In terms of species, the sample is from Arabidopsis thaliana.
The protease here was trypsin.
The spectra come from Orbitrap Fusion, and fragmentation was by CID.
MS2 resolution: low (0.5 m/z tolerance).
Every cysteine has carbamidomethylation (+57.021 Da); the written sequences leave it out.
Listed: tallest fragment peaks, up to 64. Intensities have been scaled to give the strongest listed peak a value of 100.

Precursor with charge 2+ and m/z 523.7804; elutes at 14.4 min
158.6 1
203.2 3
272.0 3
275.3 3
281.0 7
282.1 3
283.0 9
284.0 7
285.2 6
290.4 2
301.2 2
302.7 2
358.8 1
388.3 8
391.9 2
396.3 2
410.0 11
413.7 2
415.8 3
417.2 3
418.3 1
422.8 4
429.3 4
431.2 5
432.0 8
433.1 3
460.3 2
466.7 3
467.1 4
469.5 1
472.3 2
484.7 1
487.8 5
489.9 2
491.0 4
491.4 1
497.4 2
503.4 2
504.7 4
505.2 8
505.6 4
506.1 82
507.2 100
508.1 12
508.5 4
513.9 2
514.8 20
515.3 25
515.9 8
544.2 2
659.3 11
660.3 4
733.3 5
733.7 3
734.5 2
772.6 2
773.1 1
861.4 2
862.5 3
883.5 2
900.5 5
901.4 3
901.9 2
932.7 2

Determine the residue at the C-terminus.
Lysine (K)

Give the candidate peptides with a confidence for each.
1. NAKDDDLKK (confidence 99%)

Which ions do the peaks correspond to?
y2 (275.3), y3 (388.3), y6 (733.3), y7++ (431.2), b4 (429.3), b6 (659.3), b8 (900.5), p-H2O++ (514.8), b6 13C (660.3), b8 13C (901.4)